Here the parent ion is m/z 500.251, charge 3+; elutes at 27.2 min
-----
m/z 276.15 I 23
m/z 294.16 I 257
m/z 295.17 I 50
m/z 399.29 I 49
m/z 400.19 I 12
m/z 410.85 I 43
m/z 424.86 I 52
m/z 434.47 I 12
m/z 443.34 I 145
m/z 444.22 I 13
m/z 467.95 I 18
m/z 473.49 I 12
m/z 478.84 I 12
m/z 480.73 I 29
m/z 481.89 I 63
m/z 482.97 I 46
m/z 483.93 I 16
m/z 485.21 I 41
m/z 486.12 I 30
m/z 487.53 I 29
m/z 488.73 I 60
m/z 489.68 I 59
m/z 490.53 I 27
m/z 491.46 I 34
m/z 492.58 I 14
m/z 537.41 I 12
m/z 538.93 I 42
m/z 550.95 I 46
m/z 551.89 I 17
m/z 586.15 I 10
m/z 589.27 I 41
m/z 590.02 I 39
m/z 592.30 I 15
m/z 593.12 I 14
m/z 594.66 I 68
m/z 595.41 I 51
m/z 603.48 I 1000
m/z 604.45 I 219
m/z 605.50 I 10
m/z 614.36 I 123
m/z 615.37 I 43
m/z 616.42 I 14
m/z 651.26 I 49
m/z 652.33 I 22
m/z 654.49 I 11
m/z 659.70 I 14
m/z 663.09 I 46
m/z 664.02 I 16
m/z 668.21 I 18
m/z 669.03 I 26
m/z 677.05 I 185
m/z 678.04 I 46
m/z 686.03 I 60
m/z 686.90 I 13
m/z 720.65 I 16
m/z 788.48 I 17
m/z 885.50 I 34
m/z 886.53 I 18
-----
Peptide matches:
1) RLESQPHNNEFK | 99%
Modified residues: none
Chemical formula: C64H99N21O21
Monoisotopic mass: 1497.7324 Da
Cleavages seen: 7 of 11
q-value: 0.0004
Observed mass: 1497.731 Da
Order not fixed by the main ion series: R1-E3, S4-Q5, P6-H7
Fragment assignments:
-----
m/z 276.15 I 23 <y(2)-H2O>
m/z 294.16 I 257 <y(2)>
m/z 295.17 I 50 <unknown>
m/z 399.29 I 49 <b(3)>
m/z 400.19 I 12 <b(3) M+1>
m/z 410.85 I 43 <unknown>
m/z 424.86 I 52 <b(7)++>
m/z 434.47 I 12 <unknown>
m/z 443.34 I 145 <y(7)++>
m/z 444.22 I 13 <unknown>
m/z 467.95 I 18 <unknown>
m/z 473.49 I 12 <unknown>
m/z 478.84 I 12 <unknown>
m/z 480.73 I 29 <unknown>
m/z 481.89 I 63 <b(8)++>
m/z 482.97 I 46 <unknown>
m/z 483.93 I 16 <unknown>
m/z 485.21 I 41 <unknown>
m/z 486.12 I 30 <unknown>
m/z 487.53 I 29 <unknown>
m/z 488.73 I 60 <unknown>
m/z 489.68 I 59 <unknown>
m/z 490.53 I 27 <unknown>
m/z 491.46 I 34 <unknown>
m/z 492.58 I 14 <unknown>
m/z 537.41 I 12 <unknown>
m/z 538.93 I 42 <b(9)++>
m/z 550.95 I 46 <y(9)++>
m/z 551.89 I 17 <unknown>
m/z 586.15 I 10 <unknown>
m/z 589.27 I 41 <unknown>
m/z 590.02 I 39 <unknown>
m/z 592.30 I 15 <unknown>
m/z 593.12 I 14 <unknown>
m/z 594.66 I 68 <unknown>
m/z 595.41 I 51 <unknown>
m/z 603.48 I 1000 <b(10)++>
m/z 604.45 I 219 <unknown>
m/z 605.50 I 10 <unknown>
m/z 614.36 I 123 <b(5)>
m/z 615.37 I 43 <unknown>
m/z 616.42 I 14 <unknown>
m/z 651.26 I 49 <y(5)>
m/z 652.33 I 22 <y(5) M+1>
m/z 654.49 I 11 <unknown>
m/z 659.70 I 14 <unknown>
m/z 663.09 I 46 <unknown>
m/z 664.02 I 16 <unknown>
m/z 668.21 I 18 <unknown>
m/z 669.03 I 26 <unknown>
m/z 677.05 I 185 <b(11)++>
m/z 678.04 I 46 <unknown>
m/z 686.03 I 60 <unknown>
m/z 686.90 I 13 <unknown>
m/z 720.65 I 16 <unknown>
m/z 788.48 I 17 <unknown>
m/z 885.50 I 34 <y(7)>
m/z 886.53 I 18 <y(7) M+1>
-----

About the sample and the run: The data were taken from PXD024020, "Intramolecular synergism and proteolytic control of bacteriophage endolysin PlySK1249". Species in the dataset: Streptococcus agalactiae FSL S3-026 and Streptococcus dysgalactiae subsp. equisimilis SK1249. Peptidoglycan digests were filtered (5 kDa) and C18-desalted; gel bands and FASP-digested fractions were trypsin-digested. Nano-LC C18 reversed phase, data-dependent HCD on Q Exactive Plus or Orbitrap Fusion. enzyme=trypsin. The fragment scans are low resolution (about ±0.5 m/z).